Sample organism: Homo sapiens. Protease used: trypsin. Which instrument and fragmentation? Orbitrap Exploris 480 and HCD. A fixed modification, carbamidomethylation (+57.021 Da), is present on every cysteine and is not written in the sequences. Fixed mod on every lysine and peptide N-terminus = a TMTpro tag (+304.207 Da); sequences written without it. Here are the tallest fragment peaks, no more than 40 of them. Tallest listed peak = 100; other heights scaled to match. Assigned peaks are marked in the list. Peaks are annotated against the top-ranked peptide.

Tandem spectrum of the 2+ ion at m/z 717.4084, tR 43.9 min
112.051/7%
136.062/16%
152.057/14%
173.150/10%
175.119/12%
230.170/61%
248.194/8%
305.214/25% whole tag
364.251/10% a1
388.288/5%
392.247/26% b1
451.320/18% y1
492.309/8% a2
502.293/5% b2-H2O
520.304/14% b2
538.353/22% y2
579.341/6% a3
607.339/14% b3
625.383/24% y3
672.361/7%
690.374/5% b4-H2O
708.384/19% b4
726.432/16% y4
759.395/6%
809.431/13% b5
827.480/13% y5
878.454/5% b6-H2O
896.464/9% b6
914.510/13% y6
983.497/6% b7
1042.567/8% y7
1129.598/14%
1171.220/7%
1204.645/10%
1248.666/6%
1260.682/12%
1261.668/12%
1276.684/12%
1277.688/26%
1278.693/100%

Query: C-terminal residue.
Lysine, K.

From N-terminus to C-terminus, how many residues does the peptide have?
Peptide length = 8 residues.

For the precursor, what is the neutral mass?
From (m/z − 1.00728) × 2 we get 1432.802 Da.

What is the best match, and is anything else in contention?
SQSTTSSK
Estimated probability: 99%

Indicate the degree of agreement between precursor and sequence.
Theory gives m/z 717.4082; the error is then +0.3 ppm.

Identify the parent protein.
Probable E3 ubiquitin-protein ligase HERC1 (HERC1, Q15751), residues 2451 to 2458.